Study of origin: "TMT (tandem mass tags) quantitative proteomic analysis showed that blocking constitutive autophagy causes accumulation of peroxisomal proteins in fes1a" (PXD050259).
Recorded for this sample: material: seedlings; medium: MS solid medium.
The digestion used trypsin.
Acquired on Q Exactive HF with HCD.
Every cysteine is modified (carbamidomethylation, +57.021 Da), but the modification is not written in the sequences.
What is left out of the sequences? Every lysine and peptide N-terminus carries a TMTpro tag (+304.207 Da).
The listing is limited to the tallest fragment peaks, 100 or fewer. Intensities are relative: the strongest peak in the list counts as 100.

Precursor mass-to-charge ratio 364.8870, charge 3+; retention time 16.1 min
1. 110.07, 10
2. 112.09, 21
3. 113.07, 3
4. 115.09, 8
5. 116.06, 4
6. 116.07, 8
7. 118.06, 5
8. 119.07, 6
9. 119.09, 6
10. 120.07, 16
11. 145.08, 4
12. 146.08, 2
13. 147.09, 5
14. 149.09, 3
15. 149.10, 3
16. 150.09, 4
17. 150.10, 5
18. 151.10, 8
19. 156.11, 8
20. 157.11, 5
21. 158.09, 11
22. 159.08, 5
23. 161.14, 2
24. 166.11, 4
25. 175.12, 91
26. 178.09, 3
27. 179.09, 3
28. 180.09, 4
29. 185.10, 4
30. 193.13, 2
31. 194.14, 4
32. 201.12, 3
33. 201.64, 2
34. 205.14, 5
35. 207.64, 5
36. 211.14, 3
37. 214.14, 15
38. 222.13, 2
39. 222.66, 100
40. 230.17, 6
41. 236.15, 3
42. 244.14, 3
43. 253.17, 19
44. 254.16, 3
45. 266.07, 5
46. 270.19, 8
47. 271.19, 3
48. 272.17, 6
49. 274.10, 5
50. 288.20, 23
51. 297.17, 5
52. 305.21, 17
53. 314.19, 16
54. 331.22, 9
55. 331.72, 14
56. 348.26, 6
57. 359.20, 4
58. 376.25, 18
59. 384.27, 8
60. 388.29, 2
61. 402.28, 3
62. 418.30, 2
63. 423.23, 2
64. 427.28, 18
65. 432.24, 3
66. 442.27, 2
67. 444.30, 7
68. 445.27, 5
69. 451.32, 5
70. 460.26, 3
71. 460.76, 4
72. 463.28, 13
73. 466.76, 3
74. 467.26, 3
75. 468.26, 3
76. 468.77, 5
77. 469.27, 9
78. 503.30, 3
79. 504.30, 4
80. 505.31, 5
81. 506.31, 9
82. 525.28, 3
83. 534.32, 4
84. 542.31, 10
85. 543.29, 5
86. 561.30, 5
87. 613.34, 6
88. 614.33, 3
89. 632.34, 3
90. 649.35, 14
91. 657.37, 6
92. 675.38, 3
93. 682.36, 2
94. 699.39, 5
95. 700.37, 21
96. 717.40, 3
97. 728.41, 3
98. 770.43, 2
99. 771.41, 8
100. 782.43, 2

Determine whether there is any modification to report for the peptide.
No modifications to list.

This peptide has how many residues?
Number of residues: 7.

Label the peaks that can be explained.
m/z 175.12: y1
m/z 331.22: y2
m/z 166.11: y2 2+
m/z 444.30: y3
m/z 222.66: y3 2+
m/z 717.40: y6
m/z 359.20: y6 2+
m/z 376.25: b1
m/z 463.28: b2
m/z 534.32: b3
m/z 649.35: b4
m/z 157.11: y1-H2O
m/z 158.09: y1-NH3
m/z 314.19: y2-NH3
m/z 427.28: y3-NH3
m/z 214.14: y3-NH3 2+
m/z 542.31: y4-NH3
m/z 613.34: y5-NH3
m/z 699.39: y6-H2O
m/z 700.37: y6-NH3
m/z 445.27: b2-H2O
m/z 348.26: a1
m/z 159.08: int SA
m/z 270.19: int LR
m/z 274.10: int SAD
m/z 112.09: Imm-R-NH3
m/z 305.21: tag ion

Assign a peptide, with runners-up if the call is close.
ASADLRR
Reliability: near certain